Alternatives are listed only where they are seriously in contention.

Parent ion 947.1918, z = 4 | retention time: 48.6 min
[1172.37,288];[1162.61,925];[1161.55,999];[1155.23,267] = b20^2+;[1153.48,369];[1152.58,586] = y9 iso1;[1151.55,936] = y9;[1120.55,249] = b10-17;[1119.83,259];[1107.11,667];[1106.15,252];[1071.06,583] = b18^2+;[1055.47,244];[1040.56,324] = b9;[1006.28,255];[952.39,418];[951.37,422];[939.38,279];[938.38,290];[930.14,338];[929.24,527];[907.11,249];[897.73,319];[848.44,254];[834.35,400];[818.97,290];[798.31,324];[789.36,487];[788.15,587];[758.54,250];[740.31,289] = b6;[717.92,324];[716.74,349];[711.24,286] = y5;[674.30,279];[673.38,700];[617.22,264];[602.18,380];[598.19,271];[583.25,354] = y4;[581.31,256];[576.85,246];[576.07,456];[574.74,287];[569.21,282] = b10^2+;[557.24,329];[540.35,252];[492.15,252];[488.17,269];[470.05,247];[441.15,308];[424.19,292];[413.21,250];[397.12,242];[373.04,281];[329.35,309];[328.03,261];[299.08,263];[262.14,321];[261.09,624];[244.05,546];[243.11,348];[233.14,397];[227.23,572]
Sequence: LAK(+70.04)NENVSNPMQHYDLSEAPYYPDDLQSYWK, 0.30
Measured neutral mass: 3784.738 Da

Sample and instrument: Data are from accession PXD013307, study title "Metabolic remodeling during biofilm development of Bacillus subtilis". Origin (species): Bacillus subtilis subsp. subtilis NCIB 3610 = ATCC 6051 = DSM 10. Sample conditions: strain: NCIB 3610; material: pellicle biofilm cells; time: 28 h. Digestion: trypsin. Fragmentation by HCD. Expect fragment mass errors of up to 0.5 m/z.